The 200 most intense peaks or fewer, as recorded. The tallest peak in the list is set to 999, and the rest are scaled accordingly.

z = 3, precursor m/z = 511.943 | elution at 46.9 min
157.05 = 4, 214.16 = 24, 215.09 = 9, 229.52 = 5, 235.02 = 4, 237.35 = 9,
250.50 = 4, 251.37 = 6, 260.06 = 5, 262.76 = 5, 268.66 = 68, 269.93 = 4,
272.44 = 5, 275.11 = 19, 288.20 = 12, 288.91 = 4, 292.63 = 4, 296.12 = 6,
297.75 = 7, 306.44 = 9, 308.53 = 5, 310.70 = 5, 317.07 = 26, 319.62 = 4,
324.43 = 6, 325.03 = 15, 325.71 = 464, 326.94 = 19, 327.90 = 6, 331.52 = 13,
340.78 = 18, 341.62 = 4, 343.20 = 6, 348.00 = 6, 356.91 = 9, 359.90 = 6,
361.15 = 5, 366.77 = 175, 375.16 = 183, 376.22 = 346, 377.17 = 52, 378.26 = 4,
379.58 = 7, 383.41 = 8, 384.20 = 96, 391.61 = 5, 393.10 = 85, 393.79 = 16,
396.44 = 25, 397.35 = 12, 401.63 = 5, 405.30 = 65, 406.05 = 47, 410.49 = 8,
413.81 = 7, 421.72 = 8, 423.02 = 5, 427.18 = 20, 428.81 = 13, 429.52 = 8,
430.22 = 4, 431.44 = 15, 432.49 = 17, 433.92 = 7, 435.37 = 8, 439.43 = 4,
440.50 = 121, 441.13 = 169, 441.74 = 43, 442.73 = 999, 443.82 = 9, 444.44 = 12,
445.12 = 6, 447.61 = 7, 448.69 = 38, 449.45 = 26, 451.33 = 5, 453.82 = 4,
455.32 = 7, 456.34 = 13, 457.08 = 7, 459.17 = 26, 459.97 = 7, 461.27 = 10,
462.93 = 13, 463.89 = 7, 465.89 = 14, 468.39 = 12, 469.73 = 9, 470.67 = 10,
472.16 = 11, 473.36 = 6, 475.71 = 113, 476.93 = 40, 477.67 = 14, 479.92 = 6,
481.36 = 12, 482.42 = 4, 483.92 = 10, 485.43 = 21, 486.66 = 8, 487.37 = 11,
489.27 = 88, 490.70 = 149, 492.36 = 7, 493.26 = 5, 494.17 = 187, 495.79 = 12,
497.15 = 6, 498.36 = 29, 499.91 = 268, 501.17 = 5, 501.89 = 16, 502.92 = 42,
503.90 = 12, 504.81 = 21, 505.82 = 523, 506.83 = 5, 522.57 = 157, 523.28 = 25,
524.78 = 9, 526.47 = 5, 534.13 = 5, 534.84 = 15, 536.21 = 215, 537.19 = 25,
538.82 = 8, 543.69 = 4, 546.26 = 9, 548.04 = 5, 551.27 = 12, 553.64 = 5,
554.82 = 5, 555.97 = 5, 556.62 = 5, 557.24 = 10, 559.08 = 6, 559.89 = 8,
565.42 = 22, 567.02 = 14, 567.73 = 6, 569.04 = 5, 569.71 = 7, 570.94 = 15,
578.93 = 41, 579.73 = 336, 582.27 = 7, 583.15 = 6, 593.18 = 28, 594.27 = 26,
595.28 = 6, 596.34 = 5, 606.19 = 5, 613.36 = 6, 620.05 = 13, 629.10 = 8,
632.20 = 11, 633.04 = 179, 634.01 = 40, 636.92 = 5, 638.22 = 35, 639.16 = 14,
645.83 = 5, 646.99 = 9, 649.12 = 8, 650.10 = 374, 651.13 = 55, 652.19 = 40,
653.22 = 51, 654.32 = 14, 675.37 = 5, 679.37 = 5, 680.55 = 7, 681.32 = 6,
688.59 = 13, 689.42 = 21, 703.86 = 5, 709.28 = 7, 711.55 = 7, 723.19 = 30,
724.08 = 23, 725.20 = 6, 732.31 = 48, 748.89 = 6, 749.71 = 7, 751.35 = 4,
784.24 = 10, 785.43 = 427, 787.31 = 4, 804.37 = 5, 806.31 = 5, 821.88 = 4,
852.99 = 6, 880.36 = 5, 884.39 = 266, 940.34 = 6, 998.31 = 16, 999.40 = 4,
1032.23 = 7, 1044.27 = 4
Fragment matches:
* 376.22 = y1 +K(+229.16)
* 536.21 = y2 +C(+57.02)
* 268.66 = y2^2
* 650.10 = y3 +N
* 325.71 = y3^2
* 375.16 = y4^2 +V
* 448.69 = y5^2 +F
* 638.22 = b4
* 785.43 = b5 +F
* 393.10 = b5^2
* 884.39 = b6 +V
* 442.73 = b6^2
* 499.91 = b7^2 +N
* 579.73 = b8^2 +C(+57.02)
* 732.31 = y4-NH3
* 593.18 = y8-H2O^2
* 384.20 = b5-H2O^2
* 490.70 = b7-H2O^2
* 523.28 = a3
* 505.82 = parent-H2O^3
* 377.17 = y1 iso1
* 537.19 = y2 iso1
* 639.16 = b4 iso1
* 651.13 = y3 iso1
Possible identities:
1) (+229.16)-TGYSFVNC(+57.02)K(+229.16) (near certain, 99%)
Modifications: a TMT 6/10/11-plex tag on the N-terminus, carbamidomethylation on C8 and a TMT 6/10/11-plex tag on K9 | Theoretical neutral mass: 1532.8063 Da | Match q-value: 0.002 | Protein's organism: Mus musculus | Measured neutral mass: 1532.807 Da

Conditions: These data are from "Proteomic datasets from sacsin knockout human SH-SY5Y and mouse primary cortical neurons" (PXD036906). Sample origin: Mus musculus. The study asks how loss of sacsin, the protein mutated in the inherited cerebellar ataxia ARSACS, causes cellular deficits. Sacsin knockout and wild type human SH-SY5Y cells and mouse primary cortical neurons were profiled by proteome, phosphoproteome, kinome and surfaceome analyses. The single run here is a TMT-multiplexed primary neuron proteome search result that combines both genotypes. Peptides were produced with trypsin as the protease. Peptides were fragmented with CID. Fragment m/z values are accurate only to about 0.5.